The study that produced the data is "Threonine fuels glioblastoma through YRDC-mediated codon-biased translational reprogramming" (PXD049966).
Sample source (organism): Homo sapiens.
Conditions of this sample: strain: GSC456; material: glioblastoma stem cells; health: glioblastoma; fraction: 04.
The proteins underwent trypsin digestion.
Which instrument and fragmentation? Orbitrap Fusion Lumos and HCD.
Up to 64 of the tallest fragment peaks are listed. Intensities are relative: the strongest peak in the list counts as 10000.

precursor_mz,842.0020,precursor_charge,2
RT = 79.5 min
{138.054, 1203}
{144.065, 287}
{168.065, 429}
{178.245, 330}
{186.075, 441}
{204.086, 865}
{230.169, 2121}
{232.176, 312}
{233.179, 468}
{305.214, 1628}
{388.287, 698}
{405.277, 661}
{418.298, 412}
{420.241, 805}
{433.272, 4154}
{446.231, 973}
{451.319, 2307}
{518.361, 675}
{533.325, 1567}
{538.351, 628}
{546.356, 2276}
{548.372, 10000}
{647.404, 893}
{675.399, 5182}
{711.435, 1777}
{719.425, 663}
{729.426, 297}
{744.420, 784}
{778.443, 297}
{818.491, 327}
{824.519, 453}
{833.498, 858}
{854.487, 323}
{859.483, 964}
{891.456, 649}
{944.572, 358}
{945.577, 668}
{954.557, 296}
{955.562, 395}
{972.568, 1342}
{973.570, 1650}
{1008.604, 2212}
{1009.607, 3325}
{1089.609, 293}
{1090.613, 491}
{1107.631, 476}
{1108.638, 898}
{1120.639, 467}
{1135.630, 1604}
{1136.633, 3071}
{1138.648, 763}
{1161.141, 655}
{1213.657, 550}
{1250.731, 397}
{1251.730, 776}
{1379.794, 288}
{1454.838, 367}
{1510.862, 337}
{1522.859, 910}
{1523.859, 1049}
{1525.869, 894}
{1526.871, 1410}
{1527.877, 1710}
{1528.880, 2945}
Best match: [+304.2071]-QIEPSLYPK[+304.2071]
Reliability: 99%
Competing matches: none
Calculated mass: 1681.9900 Da
Error: -0.3 ppm
Bond coverage: 7 of 8
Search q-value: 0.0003
Order taken from the database: P4-S5
Identified fragments:
| m/z | ion |
|---|---|
| 451.319 | y1+ +K[+304.2071] |
| 548.372 | y2+ +P |
| 711.435 | y3+ +Y |
| 824.519 | y4+ +L |
| 1008.604 | y6+ +PS |
| 1250.731 | y8+ +IE |
| 433.272 | b1+ +[+304.2071]-Q |
| 546.356 | b2+ +I |
| 675.399 | b3+ +E |
| 859.483 | b5+ +PS |
| 972.568 | b6+ +L |
| 1135.630 | b7+ +Y |
| 954.557 | b6-H2O+ |
| 405.277 | a1+ |
| 518.361 | a2+ |
| 647.404 | a3+ |
| 944.572 | a6+ |
| 1107.631 | a7+ |
| 305.214 | tag ion |
| 973.570 | b6+ isotope |